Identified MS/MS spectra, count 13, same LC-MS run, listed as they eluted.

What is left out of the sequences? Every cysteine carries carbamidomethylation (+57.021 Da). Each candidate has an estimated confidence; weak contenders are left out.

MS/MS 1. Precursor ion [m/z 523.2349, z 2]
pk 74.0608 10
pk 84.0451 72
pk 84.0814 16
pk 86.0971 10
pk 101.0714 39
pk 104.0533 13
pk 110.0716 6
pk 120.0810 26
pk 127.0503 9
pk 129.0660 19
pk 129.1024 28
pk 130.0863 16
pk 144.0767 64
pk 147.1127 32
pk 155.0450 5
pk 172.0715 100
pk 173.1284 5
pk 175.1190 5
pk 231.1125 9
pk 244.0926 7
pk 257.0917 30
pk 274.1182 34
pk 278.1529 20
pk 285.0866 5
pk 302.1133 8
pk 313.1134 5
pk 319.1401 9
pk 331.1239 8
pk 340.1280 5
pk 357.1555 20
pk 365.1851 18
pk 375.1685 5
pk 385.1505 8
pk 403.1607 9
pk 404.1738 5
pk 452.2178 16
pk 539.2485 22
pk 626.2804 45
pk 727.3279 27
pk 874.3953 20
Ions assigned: T immonium 74.06; Q-NH3 immonium 84.05; K-NH3 immonium 84.08; Q immonium 101.07; M immonium 104.05; F immonium 120.08; y1-H2O 129.10; y1-NH3 130.09; a1 144.08; y1 147.11; b1 172.07; y2 278.15; b2-NH3 302.11; b2 319.14; y3 365.19; b3-NH3 403.16; y4 452.22; y5 539.25; y6 626.28; y7 727.33; y8 874.40
First choice: [Carbamyl]-QFTSSSSMK
Confidence: 0.99

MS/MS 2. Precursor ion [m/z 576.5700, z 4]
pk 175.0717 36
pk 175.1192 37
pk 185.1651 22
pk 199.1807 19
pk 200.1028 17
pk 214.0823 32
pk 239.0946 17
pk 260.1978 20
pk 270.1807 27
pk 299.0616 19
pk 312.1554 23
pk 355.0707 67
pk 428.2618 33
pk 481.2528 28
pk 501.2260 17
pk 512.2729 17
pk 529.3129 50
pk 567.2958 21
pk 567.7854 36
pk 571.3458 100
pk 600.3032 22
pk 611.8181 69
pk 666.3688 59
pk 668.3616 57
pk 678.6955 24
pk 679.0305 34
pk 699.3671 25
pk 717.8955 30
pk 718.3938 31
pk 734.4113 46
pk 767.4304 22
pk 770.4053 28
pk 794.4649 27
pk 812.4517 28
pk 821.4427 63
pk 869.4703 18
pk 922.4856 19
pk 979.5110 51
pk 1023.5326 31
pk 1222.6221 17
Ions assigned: y1 175.12; int(AQ) 200.10; b2 270.18; y4 428.26; y9++ 512.27; y5 529.31; y10-H2O++ 567.30; y10-NH3++ 567.79; y11++ 611.82; y6 666.37; y12++ 668.36; y19+++ 678.70; y19+++ iso1 679.03; y13++ 717.90; y13++ iso1 718.39; y14++ 767.43; b7 770.41; y7 794.46; b8 869.47; y9 1023.53; y11 1222.62
First choice: [Carbamyl]-IIAGDKEVVIAQNDKHTGPVR
Confidence: 0.99

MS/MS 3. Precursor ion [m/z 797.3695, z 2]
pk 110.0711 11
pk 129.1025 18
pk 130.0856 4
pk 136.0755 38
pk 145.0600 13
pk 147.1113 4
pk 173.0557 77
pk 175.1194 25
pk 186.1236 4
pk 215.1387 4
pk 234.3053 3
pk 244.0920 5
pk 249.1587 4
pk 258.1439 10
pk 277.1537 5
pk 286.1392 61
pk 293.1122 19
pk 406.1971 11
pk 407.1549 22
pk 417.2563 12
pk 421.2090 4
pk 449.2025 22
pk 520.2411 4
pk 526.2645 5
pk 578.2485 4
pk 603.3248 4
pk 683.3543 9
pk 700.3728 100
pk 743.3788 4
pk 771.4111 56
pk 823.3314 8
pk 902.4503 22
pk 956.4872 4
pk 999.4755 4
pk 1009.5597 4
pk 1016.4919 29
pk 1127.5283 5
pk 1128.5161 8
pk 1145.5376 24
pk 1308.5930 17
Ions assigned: Y immonium 136.08; a1 145.06; b1 173.06; y1 175.12; int(EN) 244.09; int(IY-CO) 249.16; a2 258.14; int(IY) 277.15; b2 286.14; int(YE) 293.11; int(IYE) 406.20; int(YEN) 407.15; y3 417.26; a3 421.21; b3 449.20; int(IYEN) 520.24; int(PGENK) 526.26; b4 578.25; y5 603.32; y6 700.37; y7 771.41; b6 823.33; y8 902.45; y9-NH3 999.48; y9 1016.49; y10-H2O 1127.53; y10-NH3 1128.52; y10 1145.54; y11 1308.59
First choice: [Carbamyl]-EIYENMAPGENKR
Confidence: 0.99

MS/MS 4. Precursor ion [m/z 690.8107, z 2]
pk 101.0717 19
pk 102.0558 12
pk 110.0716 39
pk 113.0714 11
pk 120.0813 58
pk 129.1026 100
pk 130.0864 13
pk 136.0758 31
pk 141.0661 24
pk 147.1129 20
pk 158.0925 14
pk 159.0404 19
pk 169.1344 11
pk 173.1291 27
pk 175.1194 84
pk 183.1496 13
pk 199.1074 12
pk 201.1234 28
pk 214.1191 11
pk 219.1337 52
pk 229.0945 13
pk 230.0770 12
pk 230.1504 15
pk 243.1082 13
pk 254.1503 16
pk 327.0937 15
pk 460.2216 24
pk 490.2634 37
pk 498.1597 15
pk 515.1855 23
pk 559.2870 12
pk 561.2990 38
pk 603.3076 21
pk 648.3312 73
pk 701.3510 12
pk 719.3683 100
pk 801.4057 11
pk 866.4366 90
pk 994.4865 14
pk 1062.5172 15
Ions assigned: Q immonium 101.07; F immonium 120.08; y1-NH3 158.09; b1 159.04; int(SL-CO) 173.13; y1 175.12; int(SL) 201.12; int(NN) 229.09; int(NQ) 243.11; y4 490.26; b4-NH3 498.16; b4 515.19; y5 561.30; y6 648.33; y7-H2O 701.35; y7 719.37; y8 866.44; y9 994.49
First choice: [Carbamyl]-DNNQFASASLDR
Confidence: 0.99

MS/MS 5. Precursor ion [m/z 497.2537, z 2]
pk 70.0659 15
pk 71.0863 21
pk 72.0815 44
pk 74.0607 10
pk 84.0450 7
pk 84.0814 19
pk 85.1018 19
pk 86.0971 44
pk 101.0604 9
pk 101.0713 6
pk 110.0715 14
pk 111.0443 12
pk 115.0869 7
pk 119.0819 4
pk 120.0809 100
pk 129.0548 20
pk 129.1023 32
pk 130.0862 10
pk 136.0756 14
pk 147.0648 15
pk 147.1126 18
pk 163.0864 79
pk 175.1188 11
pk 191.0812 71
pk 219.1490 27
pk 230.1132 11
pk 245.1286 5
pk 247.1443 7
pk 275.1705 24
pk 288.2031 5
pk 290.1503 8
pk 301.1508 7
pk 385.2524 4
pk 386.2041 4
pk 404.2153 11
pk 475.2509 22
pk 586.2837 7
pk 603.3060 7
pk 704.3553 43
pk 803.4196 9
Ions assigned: V immonium 72.08; T immonium 74.06; E-H2O immonium 84.05; K-NH3 immonium 84.08; Q immonium 101.07; F immonium 120.08; y1-H2O 129.10; y1-NH3 130.09; y1 147.11; a1 163.09; b1 191.08; int(TQ) 230.11; y3 275.17; b2 290.15; int(TQA) 301.15; y4-H2O 386.20; y4 404.22; y5 475.25; y6-NH3 586.28; y6 603.31; y7 704.36; y8 803.42
First choice: [Carbamyl]-FVTQAEGAK
Confidence: 0.99

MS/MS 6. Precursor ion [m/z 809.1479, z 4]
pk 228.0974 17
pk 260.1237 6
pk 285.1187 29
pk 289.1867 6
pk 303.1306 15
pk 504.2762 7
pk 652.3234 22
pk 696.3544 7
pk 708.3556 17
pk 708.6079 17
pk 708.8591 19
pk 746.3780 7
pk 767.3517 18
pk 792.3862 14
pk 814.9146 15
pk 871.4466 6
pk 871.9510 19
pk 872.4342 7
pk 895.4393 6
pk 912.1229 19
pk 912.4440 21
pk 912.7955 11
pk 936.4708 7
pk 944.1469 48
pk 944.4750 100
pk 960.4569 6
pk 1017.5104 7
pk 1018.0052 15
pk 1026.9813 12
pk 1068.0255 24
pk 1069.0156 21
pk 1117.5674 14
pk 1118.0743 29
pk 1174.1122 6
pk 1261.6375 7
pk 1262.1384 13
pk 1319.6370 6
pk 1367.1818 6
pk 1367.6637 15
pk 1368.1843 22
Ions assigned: b2-H2O 228.10; int(TGT) 260.12; b3-H2O 285.12; y3 289.19; b3 303.13; y5 504.28; y13++ 746.38; y14++ 814.91; y15++ 871.45; y25+++ 944.15; y25+++ iso1 944.48; y17++ 1017.51; y17++ iso1 1018.01; y18++ 1068.03; y19++ 1117.57; y19++ iso1 1118.07; y20++ 1174.11; y24++ 1367.18
First choice: [Carbamyl]-TTGTPPDSSLVTYELHSRPEQDKFSQAAK
Confidence: 0.90

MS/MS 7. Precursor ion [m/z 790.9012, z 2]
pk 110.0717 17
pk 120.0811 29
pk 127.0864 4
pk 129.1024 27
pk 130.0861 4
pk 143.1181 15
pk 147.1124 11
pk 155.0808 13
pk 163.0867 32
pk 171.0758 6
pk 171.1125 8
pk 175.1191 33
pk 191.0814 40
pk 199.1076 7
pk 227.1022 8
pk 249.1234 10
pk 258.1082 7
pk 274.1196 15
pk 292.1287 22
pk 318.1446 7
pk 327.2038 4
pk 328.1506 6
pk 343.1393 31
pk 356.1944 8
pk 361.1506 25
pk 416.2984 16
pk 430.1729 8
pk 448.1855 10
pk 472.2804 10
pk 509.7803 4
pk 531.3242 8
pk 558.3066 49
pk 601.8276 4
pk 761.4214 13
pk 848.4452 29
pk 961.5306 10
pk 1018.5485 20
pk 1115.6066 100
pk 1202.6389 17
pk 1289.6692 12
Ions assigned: F immonium 120.08; int(PG-CO) 127.09; int(GL-CO) 143.12; int(PG) 155.08; a1 163.09; int(GL) 171.11; y1 175.12; b1 191.08; b2-H2O 274.12; b2 292.13; b3-H2O 361.15; y3 416.30; b4-H2O 448.19; y9++ 509.78; y4 531.32; y10++ 558.31; y11++ 601.83; y6 761.42; y7 848.45; y8 961.53; y9 1018.55; y10 1115.61; y11 1202.64; y12 1289.67
First choice: [Carbamyl]-FTSSPGLSTEDLKR
Confidence: 0.99

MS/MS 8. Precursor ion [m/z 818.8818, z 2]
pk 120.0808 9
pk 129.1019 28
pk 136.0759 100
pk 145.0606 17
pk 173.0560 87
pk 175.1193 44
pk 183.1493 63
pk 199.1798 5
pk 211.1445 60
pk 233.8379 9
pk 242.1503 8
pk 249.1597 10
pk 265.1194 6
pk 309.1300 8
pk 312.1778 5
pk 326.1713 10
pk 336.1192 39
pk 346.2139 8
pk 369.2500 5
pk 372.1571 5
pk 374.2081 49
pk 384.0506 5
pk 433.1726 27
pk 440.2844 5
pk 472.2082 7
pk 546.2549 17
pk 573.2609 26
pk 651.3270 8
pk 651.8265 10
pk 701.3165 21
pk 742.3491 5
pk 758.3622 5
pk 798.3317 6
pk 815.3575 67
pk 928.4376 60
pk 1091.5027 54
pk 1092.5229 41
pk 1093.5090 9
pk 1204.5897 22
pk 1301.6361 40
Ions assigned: Y immonium 136.08; a1 145.06; b1 173.06; y1 175.12; int(PL-CO) 183.15; int(PL) 211.14; y2 312.18; b2 336.12; int(YPL) 374.21; b3 433.17; y3 472.21; b4 546.25; y4 573.26; y10++ 651.33; y10++ iso1 651.83; y5 701.32; y6-NH3 798.33; y6 815.36; y7 928.44; y8 1091.50; y9 1204.59; y10 1301.64
First choice: [Carbamyl]-EYPLYINQTCHR
Confidence: 0.99

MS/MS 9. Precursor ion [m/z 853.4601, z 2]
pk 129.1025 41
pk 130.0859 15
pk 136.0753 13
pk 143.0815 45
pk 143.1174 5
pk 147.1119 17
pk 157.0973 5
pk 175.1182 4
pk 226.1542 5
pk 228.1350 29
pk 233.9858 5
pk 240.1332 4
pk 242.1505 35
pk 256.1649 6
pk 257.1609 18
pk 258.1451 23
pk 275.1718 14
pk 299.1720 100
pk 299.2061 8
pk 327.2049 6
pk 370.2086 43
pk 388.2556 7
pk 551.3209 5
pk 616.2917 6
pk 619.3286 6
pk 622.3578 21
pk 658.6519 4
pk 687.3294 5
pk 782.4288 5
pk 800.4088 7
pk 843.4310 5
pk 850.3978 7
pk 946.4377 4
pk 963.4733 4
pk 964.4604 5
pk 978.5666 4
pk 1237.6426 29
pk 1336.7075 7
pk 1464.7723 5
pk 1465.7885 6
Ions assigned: y1-H2O 129.10; y1-NH3 130.09; Y immonium 136.08; b1 143.08; y1 147.11; int(VG) 157.10; int(VGA) 228.14; b2 242.15; y2-H2O 257.16; y2-NH3 258.15; y2 275.17; b3 299.17; int(KVA) 299.21; int(VGAV) 327.20; b4 370.21; y3 388.26; y4 551.32; y11++ 619.33; y5 622.36; y15++ 782.43; y8 978.57; y11 1237.64; y12 1336.71; y14 1464.77
First choice: [Carbamyl]-VVGAVGSDEKVAYLQK
Confidence: 0.99

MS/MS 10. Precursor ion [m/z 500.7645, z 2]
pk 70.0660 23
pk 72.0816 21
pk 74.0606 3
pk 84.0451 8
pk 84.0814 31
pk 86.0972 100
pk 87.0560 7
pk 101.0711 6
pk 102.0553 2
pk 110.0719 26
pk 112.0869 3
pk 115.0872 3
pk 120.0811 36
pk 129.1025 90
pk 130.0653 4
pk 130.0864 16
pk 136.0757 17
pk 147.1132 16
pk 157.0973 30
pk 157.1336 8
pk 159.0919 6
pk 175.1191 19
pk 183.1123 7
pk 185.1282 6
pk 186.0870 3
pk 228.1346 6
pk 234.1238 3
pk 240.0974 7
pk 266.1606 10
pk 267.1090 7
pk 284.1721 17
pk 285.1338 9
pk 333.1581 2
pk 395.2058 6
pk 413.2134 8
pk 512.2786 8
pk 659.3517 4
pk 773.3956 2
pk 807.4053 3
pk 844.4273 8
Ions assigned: V immonium 72.08; E-H2O immonium 84.05; K-NH3 immonium 84.08; L/I immonium 86.10; N immonium 87.06; E immonium 102.06; H immonium 110.07; F immonium 120.08; a1 129.10; y1-NH3 130.09; y1 147.11; b1 157.10; int(AN) 186.09; b2 228.13; y2-H2O 266.16; int(EH) 267.11; y2 284.17; int(ANF) 333.16; y3-H2O 395.21; y3 413.21; y4 512.28; y5 659.35; y6 773.40; y7 844.43
First choice: [Carbamyl]-IANFVEHK
Confidence: 0.99

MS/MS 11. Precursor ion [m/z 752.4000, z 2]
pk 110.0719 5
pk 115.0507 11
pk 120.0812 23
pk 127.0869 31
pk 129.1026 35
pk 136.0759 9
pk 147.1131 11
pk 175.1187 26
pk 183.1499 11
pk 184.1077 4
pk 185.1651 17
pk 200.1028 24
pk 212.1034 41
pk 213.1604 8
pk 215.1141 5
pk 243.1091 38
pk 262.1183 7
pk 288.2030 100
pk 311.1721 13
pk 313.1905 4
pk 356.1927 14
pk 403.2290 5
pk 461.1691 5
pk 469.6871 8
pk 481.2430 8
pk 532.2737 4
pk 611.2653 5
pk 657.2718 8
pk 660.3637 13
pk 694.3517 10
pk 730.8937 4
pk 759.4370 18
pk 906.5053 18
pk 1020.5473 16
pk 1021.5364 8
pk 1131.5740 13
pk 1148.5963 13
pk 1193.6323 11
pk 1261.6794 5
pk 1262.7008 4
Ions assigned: b1 115.05; F immonium 120.08; y1 175.12; a2 215.11; b2 243.11; int(NF) 262.12; y2 288.20; b3 356.19; y3 403.23; y4 532.27; y5 660.36; y6 759.44; y7 906.51; y8 1020.55; y9-NH3 1131.57; y9 1148.60; y10 1261.68
First choice: [Carbamyl]-AQLQNFVKEDLR
Confidence: 0.99

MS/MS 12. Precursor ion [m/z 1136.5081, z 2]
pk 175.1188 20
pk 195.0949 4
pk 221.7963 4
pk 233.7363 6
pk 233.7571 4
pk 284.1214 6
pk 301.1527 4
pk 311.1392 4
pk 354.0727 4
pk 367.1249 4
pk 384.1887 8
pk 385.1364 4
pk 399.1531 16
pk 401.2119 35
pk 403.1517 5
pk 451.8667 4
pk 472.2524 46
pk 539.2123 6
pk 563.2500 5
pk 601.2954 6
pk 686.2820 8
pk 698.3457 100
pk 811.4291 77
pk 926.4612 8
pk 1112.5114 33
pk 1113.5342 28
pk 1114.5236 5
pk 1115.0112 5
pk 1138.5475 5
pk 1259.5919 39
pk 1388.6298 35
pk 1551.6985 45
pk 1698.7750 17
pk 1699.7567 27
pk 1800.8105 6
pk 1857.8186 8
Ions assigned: y1 175.12; b2-NH3 284.12; b2 301.15; int(FY) 311.14; y3-NH3 384.19; b3-NH3 399.15; y3 401.21; y4 472.25; y5 601.30; y6 698.35; y7 811.43; y8 926.46; y10 1112.51; y11 1259.59; y12 1388.63; y13 1551.70; y14 1698.78
First choice: [Carbamyl]-KEDGTFYEFGEDIPEAPER
Confidence: 0.99

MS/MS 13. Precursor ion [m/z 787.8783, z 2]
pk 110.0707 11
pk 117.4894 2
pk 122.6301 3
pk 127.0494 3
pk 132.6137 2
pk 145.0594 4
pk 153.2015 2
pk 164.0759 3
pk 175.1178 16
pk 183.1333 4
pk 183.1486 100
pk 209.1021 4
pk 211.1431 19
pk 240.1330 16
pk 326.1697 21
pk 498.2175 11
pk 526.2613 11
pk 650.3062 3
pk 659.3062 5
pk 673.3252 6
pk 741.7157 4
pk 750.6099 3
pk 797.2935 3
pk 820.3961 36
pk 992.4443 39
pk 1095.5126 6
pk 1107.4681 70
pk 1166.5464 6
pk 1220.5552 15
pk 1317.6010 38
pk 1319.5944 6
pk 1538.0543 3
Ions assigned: b1 145.06; y1 175.12; int(IP-CO) 183.15; int(IP) 211.14; b2-H2O 240.13; int(PID) 326.17; int(PIDGD) 498.22; y4 526.26; y11-H2O++ 650.31; y11++ 659.31; y5 673.33; y6 820.40; y8 992.44; y9 1107.47; y10 1220.56; y11 1317.60
First choice: [Carbamyl]-TIPIDGDFFSYTR
Confidence: 0.99

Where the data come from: Species of origin: Homo sapiens. Experimental condition: material: lung tissue; clinical group: lung squamous cell carcinoma tumor; method: label-free LC-MS/MS, Q Exactive, basic reversed-phase fractionation; fraction: bRPLC fraction 02. Enzyme used for proteolysis: trypsin. The fragments were produced by HCD.